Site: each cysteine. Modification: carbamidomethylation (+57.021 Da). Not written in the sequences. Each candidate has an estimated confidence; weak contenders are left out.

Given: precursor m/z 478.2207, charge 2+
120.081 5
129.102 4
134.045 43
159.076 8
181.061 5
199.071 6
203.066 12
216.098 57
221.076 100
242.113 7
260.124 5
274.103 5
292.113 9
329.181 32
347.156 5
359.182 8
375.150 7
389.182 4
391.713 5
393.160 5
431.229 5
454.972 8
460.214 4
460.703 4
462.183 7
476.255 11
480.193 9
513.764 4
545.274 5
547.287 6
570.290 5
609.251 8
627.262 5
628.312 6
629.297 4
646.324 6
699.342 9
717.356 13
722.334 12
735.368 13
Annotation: y1 = 134.045, y2 = 221.076, y3 = 292.113, y4 = 393.160, y5 = 480.193, y6 = 627.262, b2 = 216.098, b3 = 329.181, b4 = 476.255, b7 = 735.368, y2-H2O = 203.066, y3-H2O = 274.103, y4-H2O = 375.150, y5-H2O = 462.183, y6-H2O = 609.251, y7-H2O = 722.334, b2-NH3 = 199.071, b5-H2O = 545.274, b6-H2O = 646.324, b7-H2O = 717.356, int(AS) = 159.076, int(STA-H2O) = 242.113, int(STA) = 260.124, int(STAS) = 347.156, F immonium = 120.081
Peptide matches:
1) SQIFSTASD (99%)
Modifications: none
Elemental formula: C40H62N10O17
Calculated monoisotopic mass: 954.4294 Da
Precursor mass error: -2.7 ppm
Matched intensity: 82%
Protein: Endoplasmic reticulum chaperone BiP (HSPA5, P11021)
Position in protein: 448-456
Taxon: Homo sapiens
Stretches of unproven order: S1-Q2

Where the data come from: Species sampled: Homo sapiens. Note that fragmentation was by HCD.